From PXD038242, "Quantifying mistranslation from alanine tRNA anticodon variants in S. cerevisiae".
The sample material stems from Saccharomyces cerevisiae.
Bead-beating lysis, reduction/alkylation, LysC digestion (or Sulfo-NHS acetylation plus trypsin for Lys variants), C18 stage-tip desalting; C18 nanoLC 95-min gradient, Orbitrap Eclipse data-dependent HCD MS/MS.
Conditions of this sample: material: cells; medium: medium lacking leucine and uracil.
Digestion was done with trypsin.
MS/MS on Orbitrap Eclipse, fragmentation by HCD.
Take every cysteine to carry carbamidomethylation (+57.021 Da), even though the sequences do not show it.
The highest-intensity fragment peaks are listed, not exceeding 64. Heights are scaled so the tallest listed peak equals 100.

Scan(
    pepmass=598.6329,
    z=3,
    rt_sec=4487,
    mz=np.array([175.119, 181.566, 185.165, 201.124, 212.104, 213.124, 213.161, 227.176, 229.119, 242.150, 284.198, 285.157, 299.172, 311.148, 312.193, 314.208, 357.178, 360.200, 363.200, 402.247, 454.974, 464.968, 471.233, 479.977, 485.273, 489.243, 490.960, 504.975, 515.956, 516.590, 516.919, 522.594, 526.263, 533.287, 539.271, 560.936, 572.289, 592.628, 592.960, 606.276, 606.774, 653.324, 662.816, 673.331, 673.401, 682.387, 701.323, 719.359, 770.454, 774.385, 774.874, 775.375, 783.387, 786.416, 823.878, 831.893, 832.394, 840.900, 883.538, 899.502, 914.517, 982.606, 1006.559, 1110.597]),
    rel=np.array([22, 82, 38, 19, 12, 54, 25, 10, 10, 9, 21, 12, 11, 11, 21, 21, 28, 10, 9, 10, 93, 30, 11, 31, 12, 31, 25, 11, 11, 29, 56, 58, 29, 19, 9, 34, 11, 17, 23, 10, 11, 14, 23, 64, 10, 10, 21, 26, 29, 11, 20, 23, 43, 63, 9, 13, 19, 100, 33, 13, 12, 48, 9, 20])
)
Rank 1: LDQLIYVPLPDENAR plus a calcium ion in place of two protons (+37.947 Da), site not determined
ID confidence: 0.90
Protein's organism: Saccharomyces cerevisiae
Explained peaks: 175.119 y1 | 201.124 a2 | 229.119 b2 | 357.178 b3 | 360.200 y3 | 471.233 y4-H2O | 489.243 y4 | 522.594 y13+++ | 560.936 y14+++ | 592.628 prec-H2O+++ | 592.960 prec-NH3+++ | 606.276 y10++ | 606.774 y10++ M+1 | 662.816 y11++ | 719.359 y12++ | 774.385 y13-H2O++ | 774.874 y13-NH3++ | 775.375 y13-NH3++ M+1 | 783.387 y13++ | 831.893 y14-H2O++ | 832.394 y14-NH3++ | 840.900 y14++